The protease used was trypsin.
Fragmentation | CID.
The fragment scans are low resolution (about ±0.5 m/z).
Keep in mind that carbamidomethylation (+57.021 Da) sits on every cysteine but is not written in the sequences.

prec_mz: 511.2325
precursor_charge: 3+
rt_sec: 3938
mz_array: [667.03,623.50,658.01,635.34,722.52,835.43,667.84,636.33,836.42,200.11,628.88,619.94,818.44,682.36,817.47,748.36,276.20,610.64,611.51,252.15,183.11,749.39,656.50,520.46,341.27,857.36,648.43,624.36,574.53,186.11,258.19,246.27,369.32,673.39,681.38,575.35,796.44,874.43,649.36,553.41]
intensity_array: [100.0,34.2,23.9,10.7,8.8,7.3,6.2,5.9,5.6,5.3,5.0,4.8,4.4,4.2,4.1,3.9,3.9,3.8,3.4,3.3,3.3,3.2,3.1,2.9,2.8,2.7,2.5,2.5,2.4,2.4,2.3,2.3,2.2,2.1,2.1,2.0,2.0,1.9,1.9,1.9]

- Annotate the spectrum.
  - 276.20: y2 +EK
- 648.43: y5 +AWD
- 623.50: y10(2+)
- 667.03: y11(2+) +S
- 200.11: b2 +AQ
- 369.32: b7(2+)
- 628.88: b11(2+)
- 258.19: y2-H2O
- 658.01: y11-H2O(2+)
- 183.11: b2-NH3

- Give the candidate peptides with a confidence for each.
  * AQSPSEHFAWDEK, probability 99%

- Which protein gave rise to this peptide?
  Vitamin B12-dependent ribonucleotide reductase (nrdJ, Q6MNP6, Bdellovibrio bacteriovorus), residues 141 to 153.

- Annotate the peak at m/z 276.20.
  At m/z 276.20 the ion is y2, which denotes the last 2 residues (EK), charge 1+.

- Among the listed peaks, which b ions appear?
  b2, b7 and b11.